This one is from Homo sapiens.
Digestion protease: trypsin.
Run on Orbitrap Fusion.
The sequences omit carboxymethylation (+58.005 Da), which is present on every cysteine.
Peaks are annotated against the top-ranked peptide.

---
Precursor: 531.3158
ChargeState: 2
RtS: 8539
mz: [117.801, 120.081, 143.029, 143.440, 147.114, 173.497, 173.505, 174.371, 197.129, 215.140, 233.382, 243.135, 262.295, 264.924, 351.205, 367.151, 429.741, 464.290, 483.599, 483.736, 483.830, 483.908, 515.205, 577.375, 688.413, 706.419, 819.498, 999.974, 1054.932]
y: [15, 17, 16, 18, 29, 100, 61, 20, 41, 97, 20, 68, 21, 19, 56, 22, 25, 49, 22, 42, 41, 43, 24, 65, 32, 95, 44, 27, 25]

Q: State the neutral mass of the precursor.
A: 1060.617 Da = 2 × (m/z − 1.00728).

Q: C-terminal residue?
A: Lysine, symbol K.

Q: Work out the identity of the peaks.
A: 147.11: y(1); 351.21: y(3); 464.29: y(4); 577.38: y(5); 706.42: y(6); 819.50: y(7); 243.14: b(2); 688.41: y(6)-H2O; 215.14: a(2); 120.08: imm. F

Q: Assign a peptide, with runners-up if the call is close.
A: ELLELLGFK (prob. 0.99)